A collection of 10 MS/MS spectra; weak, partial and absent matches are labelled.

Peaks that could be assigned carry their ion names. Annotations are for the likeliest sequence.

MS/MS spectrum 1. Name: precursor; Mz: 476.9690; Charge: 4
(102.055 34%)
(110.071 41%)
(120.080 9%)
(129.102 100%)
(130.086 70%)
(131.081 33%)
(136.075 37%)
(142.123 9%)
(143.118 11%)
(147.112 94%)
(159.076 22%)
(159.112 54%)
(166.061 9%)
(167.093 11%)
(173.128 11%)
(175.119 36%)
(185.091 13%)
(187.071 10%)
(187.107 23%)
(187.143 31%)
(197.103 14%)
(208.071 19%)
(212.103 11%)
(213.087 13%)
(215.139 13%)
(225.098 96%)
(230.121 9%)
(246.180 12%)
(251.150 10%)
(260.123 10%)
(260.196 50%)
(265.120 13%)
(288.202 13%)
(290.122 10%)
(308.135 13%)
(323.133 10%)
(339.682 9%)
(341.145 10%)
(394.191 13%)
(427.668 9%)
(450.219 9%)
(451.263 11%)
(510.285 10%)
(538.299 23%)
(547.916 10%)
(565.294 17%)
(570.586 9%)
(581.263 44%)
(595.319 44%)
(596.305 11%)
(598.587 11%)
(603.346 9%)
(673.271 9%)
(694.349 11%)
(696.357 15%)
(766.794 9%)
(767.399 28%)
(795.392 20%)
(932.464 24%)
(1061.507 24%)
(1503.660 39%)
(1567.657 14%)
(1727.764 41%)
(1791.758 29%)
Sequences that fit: unknown
Measured neutral mass: 1903.847 Da

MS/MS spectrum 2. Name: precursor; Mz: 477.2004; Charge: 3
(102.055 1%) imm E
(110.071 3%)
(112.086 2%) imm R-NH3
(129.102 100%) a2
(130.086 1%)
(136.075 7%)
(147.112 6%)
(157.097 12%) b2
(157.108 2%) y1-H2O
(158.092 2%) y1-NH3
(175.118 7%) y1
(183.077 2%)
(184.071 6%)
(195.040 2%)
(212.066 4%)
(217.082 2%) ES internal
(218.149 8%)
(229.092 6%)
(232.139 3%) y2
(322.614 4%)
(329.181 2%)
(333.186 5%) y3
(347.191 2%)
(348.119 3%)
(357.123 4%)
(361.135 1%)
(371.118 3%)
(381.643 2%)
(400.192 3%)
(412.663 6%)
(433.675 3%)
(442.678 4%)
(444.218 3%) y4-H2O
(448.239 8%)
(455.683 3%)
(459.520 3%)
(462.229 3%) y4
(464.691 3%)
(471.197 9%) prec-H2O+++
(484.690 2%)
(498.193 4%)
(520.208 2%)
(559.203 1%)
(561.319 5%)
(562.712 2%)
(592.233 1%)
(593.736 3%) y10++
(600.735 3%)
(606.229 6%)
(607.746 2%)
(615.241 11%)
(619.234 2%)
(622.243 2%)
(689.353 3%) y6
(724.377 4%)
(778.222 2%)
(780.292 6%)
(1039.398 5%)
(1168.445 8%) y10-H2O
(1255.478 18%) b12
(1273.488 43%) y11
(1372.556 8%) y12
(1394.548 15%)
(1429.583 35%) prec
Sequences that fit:
1. GVSEESNLNETGR plus a calcium ion in place of two protons (+37.947 Da), site not determined 90%
Source protein: ATP synthase subunit alpha (DASC09_000490, A0AAV5QDC8)
Measured neutral mass: 1428.579 Da

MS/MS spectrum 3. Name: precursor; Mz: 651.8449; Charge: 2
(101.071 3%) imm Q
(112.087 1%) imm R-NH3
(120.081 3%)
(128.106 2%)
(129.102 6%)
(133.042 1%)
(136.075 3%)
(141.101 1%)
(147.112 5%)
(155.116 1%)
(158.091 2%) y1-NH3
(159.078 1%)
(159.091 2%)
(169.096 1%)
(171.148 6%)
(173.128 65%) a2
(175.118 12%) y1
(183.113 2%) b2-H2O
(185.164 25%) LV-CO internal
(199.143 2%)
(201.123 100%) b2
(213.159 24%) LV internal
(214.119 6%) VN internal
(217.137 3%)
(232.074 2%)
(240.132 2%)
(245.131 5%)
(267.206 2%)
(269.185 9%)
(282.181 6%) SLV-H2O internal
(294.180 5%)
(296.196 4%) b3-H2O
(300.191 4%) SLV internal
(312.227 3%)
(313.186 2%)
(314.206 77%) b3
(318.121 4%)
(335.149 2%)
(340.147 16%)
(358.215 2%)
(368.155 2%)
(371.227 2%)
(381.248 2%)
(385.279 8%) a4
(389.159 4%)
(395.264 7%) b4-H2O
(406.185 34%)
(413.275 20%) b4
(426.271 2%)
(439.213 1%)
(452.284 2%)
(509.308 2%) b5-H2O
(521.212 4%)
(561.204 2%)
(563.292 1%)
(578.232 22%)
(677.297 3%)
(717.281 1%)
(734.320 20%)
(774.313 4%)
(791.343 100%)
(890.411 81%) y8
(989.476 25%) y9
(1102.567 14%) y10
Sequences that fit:
1. LSLVNQQ(deam)AAAMR 20%
2. LSLVNQ(deam)QAAAMR 15%
3. LSLVN(deam)QQAAAMR 10%
Measured neutral mass: 1301.675 Da

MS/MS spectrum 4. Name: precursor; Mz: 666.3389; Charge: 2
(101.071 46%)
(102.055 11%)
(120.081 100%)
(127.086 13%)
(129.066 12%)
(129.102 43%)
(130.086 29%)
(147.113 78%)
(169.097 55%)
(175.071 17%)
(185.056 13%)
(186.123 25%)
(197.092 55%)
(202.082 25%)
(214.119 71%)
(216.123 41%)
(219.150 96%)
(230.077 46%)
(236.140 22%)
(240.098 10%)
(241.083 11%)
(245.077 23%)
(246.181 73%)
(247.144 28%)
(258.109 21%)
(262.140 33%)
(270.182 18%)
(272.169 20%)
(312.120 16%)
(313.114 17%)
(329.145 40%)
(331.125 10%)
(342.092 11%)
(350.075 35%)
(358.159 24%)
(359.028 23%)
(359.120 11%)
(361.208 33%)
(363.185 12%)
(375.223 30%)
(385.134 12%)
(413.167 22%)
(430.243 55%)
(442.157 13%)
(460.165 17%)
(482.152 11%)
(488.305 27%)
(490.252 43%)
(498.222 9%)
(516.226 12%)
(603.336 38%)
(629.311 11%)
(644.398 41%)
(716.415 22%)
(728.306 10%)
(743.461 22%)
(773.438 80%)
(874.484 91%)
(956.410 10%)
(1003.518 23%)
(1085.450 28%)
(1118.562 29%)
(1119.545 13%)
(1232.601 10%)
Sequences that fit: unassigned
Measured neutral mass: 1330.663 Da

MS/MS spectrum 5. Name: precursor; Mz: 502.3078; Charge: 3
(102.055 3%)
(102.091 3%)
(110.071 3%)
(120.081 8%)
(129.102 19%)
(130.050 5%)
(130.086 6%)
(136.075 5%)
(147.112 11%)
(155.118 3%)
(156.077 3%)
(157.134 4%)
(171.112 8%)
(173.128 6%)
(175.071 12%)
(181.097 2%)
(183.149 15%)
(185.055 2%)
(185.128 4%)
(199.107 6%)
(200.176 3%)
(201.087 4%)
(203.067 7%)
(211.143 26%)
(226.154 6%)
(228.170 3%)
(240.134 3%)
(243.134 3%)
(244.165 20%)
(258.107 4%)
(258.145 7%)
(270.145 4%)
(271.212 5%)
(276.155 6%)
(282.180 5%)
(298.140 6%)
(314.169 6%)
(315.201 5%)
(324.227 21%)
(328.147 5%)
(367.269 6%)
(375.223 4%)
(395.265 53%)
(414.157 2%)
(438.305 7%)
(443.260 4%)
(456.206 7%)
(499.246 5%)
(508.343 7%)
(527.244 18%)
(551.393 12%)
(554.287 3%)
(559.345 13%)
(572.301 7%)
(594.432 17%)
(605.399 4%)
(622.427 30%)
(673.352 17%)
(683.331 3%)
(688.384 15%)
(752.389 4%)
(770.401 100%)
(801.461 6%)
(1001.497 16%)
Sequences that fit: no confident match
Measured neutral mass: 1503.902 Da

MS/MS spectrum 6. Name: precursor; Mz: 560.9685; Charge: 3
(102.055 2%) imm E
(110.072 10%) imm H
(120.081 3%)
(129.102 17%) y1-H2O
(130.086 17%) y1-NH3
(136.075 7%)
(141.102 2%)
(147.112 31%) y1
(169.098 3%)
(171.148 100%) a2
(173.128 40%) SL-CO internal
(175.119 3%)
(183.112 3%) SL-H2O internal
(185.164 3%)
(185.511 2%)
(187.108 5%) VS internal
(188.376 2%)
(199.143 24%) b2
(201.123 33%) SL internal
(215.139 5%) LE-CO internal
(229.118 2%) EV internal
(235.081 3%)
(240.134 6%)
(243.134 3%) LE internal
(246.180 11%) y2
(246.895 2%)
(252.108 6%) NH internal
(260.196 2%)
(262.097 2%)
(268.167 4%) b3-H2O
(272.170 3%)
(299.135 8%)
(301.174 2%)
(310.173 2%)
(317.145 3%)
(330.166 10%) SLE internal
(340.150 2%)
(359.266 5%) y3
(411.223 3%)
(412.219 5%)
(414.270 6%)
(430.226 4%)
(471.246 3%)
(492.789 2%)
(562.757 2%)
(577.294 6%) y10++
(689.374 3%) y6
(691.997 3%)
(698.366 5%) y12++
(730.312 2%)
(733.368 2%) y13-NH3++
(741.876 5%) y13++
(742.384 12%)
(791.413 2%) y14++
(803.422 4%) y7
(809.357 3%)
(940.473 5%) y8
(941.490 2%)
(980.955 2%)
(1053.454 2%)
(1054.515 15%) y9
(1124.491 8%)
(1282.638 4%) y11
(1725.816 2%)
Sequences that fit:
1. VVSLEVNHNSQN(deam)IVK 70%
2. VVSLEVNHNSQ(deam)NIVK 25%
Source protein: Eukaryotic translation initiation factor 5B (DASC09_022390, A0AAV5QJK6)
Measured neutral mass: 1679.884 Da

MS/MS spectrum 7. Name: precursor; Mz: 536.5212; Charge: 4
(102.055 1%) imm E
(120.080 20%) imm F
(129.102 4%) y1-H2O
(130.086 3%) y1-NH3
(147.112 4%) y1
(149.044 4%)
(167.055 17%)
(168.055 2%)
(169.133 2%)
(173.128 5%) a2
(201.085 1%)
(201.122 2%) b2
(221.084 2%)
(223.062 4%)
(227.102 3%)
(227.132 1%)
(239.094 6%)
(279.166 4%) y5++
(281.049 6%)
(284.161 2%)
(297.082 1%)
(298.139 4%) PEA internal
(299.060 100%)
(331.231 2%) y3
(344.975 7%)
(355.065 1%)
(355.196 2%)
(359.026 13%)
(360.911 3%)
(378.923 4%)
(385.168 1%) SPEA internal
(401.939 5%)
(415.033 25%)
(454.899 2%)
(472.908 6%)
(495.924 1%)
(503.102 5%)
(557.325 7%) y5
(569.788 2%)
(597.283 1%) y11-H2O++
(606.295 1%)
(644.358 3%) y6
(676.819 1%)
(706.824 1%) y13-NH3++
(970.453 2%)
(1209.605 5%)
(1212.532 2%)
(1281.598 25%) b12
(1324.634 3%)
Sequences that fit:
1. LSITAVEAFPVDAFSPEAIK with a potassium ion in place of a proton (+37.956 Da); the site is not settled 40%
Measured neutral mass: 2142.056 Da

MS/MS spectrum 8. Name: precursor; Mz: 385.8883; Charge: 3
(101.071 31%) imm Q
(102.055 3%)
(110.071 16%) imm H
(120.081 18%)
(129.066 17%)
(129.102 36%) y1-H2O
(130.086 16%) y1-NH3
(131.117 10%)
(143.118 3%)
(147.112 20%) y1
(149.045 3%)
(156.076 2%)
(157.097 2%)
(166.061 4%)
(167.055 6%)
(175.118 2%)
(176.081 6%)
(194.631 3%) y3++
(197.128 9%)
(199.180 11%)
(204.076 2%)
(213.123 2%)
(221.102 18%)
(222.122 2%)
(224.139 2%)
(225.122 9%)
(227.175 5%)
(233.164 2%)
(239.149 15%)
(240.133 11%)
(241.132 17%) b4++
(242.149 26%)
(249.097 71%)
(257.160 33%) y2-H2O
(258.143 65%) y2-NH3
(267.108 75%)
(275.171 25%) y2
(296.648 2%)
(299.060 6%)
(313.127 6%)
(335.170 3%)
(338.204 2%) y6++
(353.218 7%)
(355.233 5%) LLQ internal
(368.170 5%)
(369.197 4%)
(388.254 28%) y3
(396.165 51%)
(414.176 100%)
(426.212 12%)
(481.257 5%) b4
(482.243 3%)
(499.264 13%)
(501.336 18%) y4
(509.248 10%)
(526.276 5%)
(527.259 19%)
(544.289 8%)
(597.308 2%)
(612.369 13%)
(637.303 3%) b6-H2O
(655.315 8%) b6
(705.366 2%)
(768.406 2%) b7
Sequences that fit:
1. K(me)HSNSSLLQK 85%
Mods: methylation on K1
Molecular formula: C49H86N16O16
Source protein: Spt21 protein (DASC09_046310, A0AAV5QRU7)
Measured neutral mass: 1154.643 Da

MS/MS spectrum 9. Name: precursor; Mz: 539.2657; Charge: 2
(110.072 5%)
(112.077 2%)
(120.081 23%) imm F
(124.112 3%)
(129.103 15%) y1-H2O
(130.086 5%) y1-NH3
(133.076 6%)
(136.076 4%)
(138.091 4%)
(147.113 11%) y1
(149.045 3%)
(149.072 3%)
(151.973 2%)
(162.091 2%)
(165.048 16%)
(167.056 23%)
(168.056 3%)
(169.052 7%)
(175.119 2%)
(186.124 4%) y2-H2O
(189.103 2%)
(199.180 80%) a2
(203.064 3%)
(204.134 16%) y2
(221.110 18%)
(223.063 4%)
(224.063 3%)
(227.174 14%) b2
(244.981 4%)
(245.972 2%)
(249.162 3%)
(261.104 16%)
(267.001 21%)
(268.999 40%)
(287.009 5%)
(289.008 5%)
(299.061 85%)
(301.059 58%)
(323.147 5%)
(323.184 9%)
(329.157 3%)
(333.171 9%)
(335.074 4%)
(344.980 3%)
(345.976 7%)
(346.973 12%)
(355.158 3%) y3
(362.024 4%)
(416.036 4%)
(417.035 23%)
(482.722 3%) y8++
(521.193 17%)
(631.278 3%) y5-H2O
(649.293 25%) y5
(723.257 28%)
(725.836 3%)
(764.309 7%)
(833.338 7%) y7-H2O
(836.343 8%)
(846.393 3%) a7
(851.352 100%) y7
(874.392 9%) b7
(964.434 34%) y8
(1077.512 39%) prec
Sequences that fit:
1. LLSDFFEGK with a sodium ion in place of a proton (+21.982 Da) (unlocalised) 90%
Source protein: non-chaperonin molecular chaperone ATPase (DASC09_016830, A0AAV5QHV0)
Measured neutral mass: 1076.517 Da

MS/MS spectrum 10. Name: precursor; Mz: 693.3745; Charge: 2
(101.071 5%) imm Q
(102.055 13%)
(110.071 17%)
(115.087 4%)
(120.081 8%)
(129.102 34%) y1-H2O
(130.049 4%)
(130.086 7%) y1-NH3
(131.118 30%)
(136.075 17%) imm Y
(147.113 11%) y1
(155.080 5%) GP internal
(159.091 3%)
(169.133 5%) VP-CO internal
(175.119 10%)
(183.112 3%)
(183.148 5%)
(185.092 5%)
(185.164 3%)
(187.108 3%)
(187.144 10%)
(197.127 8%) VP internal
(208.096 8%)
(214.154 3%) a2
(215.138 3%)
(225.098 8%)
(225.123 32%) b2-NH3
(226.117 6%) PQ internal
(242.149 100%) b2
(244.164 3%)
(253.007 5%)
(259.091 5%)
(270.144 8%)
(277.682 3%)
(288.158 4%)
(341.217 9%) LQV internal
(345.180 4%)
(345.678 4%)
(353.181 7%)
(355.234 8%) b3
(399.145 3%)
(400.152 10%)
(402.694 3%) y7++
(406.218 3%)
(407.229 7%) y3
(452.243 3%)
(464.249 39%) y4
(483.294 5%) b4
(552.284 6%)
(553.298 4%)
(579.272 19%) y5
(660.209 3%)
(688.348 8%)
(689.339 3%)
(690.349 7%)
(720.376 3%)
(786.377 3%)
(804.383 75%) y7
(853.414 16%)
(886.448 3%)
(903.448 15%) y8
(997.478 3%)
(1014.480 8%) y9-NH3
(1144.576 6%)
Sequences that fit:
1. LQLQVPQN(deam)GPYK 99%
Mods: deamidation on N8
Molecular formula: C63H100N16O19
Source protein: ATP phosphoribosyltransferase (DASC09_003410, A0AAV5QEK1)
Measured neutral mass: 1384.734 Da

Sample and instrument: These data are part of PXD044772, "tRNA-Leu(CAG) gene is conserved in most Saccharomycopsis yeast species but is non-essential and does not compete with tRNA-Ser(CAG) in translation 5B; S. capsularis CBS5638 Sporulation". Sample species: Saccharomycopsis capsularis. Cells from sporulation plates (YM agar, 25°C, 24 days) lysed and digested with LysC/trypsin using the Preomics iST kit, with or without iST column fractionation; C18 nanoLC (60 or 180 min) on Q Exactive, data-dependent top-12 HCD. Protease: trypsin. Instrument for these spectra: Q Exactive. Note that fragments of known charge are reported as if singly charged.